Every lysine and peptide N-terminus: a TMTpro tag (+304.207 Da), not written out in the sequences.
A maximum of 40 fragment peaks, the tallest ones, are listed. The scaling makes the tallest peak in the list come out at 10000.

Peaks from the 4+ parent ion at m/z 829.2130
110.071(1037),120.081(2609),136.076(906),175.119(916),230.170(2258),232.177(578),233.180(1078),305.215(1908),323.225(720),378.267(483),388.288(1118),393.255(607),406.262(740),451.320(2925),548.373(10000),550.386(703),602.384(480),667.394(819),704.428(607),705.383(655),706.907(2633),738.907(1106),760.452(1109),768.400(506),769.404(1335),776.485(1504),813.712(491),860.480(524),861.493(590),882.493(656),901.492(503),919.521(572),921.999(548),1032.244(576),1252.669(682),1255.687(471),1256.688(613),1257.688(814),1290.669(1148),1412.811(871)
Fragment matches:
mz,ion
120.081,imm(F)
305.215,intact tag
378.267,a1
406.262,b1
451.320,y1
548.373,y2
602.384,b3-CH4SO
704.428,y8^2
738.907,b10^2
760.452,y4
861.493,y5
919.521,y12^2
1412.811,b10-CH4SO
ID: TM(ox)IISPERLDPFADGGKTPDPK (90%)
Modifications: oxidation on M2; Elemental formula: C129[13C]21H244N30[15N]6O44S; Theoretical neutral mass: 3312.8209 Da; Precursor error: +0.6 ppm; Share of listed intensity explained: 50%; Bonds covered: 7 of 21; Organism: Homo sapiens; Order not shown by the fragments: M2-D10, P11-D14, G15-K17, P19-D20

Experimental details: The sample was taken from Homo sapiens. Sample details: strain: LNCaP; material: nuclear lysate. Proteins were proteolysed with trypsin. How were the spectra acquired? On Orbitrap Exploris 480, using HCD.